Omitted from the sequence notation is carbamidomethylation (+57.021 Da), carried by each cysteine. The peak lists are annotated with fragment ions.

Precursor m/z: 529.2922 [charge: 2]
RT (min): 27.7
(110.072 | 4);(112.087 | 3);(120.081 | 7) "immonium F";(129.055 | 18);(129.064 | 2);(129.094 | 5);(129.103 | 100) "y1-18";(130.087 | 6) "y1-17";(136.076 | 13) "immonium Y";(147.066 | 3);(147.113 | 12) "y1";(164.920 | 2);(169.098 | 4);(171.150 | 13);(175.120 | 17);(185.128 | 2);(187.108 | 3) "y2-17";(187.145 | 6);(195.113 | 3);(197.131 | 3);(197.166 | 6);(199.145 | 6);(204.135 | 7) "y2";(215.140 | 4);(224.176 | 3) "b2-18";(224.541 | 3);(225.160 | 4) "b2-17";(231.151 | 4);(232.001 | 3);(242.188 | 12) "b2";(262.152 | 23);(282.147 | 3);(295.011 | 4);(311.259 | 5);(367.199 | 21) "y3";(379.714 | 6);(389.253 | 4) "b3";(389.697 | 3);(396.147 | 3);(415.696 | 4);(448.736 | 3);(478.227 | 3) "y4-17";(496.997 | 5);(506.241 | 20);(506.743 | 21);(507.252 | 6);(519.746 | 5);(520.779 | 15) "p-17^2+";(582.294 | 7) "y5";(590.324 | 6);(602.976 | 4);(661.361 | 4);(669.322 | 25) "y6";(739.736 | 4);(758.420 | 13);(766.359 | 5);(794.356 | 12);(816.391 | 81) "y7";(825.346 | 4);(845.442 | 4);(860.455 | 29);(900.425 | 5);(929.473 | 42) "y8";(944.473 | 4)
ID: KLFSSQYGK 0.99
PTMs: none
Formula: C49H76N12O14
Error: +8.9 ppm
Cleavages seen: 7 of 8
Precursor neutral mass: 1056.570 Da
Residues whose order the peaks leave open: S5-Q6

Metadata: Taxon: Homo sapiens. Fragmentation was carried out by HCD.